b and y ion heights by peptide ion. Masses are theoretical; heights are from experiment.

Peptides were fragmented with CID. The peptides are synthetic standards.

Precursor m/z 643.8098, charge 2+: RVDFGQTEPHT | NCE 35
1031.443 / 51 y9
1030.495 / 51 b9
933.442 / 999 b8
916.416 / 154 y8
804.400 / 64 b7
769.348 / 26 y7
703.352 / 51 b6
584.267 / 717 y5
575.294 / 128 b5
565.759 / 26 y10²⁺
518.272 / 26 b4
515.751 / 26 b9²⁺
483.220 / 26 y4
458.712 / 38 y8²⁺
402.704 / 26 b7²⁺
371.204 / 166 b3
356.667 / 26 y6²⁺
354.177 / 307 y3
257.124 / 38 y2

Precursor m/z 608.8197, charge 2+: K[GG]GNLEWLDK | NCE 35
1070.526 / 320 b8
974.494 / 240 y8
955.500 / 519 b7
917.473 / 390 y7
842.416 / 330 b6
803.430 / 330 y6
690.346 / 500 y5
656.336 / 519 b5
561.303 / 999 y4
535.767 / 10 b8²⁺
527.294 / 260 b4
487.751 / 20 y8²⁺
478.253 / 20 b7²⁺
421.711 / 10 b6²⁺
414.210 / 170 b3
375.224 / 400 y3
300.167 / 160 b2
262.140 / 400 y2

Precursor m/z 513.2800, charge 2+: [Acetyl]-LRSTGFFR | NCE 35
870.458 / 50 y7
851.441 / 599 b7
714.357 / 999 y6
704.373 / 769 b6
627.325 / 370 y5
557.304 / 170 b5
526.277 / 420 y4
500.283 / 90 b4
469.256 / 60 y3
435.733 / 130 y7²⁺
426.224 / 10 b7²⁺
399.235 / 60 b3
352.690 / 20 b6²⁺
322.187 / 90 y2
312.203 / 240 b2
263.642 / 10 y4²⁺
175.119 / 270 y1

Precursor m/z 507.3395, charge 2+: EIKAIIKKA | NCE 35
796.529 / 294 b7
771.545 / 176 y7
668.434 / 88 b6
643.450 / 206 y6
572.413 / 147 y5
555.350 / 88 b5
462.816 / 999 b8²⁺
459.329 / 118 y4
442.818 / 558 y8²⁺
442.266 / 59 b4
398.768 / 59 b7²⁺
386.276 / 206 y7²⁺
346.245 / 118 y3
243.134 / 59 b2
218.150 / 264 y2

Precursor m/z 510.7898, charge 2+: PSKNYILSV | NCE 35
923.520 / 130 y8
903.493 / 80 b8
836.488 / 110 y7
816.461 / 999 b7
708.393 / 20 y6
703.377 / 659 b6
594.350 / 20 y5
590.293 / 170 b5
452.250 / 440 b8²⁺
431.286 / 80 y4
427.230 / 60 b4
408.734 / 170 b7²⁺
352.192 / 80 b6²⁺
318.202 / 180 y3
313.187 / 80 b3
205.118 / 599 y2
185.092 / 30 b2

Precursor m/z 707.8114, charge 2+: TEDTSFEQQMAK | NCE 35
1268.510 / 250 b11
1197.473 / 190 b10
1184.525 / 999 y10
1069.498 / 410 y9
1066.432 / 160 b9
968.451 / 799 y8
938.374 / 150 b8
881.419 / 829 y7
810.315 / 140 b7
734.350 / 689 y6
681.273 / 310 b6
657.288 / 30 y11²⁺
605.308 / 400 y5
592.766 / 160 y10²⁺
535.253 / 30 y9²⁺
534.204 / 160 b5
484.729 / 20 y8²⁺
477.249 / 270 y4
447.172 / 210 b4
349.190 / 180 y3
346.124 / 200 b3
231.098 / 180 b2
218.150 / 60 y2

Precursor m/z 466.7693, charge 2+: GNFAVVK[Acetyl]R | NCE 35
761.467 / 150 y6
758.420 / 140 b7
614.398 / 549 y5
588.314 / 80 b6
543.361 / 639 y4
489.246 / 430 b5
444.293 / 999 y3
438.259 / 30 y7²⁺
390.177 / 310 b4
381.237 / 290 y6²⁺
345.224 / 300 y2
319.140 / 250 b3
175.119 / 100 y1
172.072 / 90 b2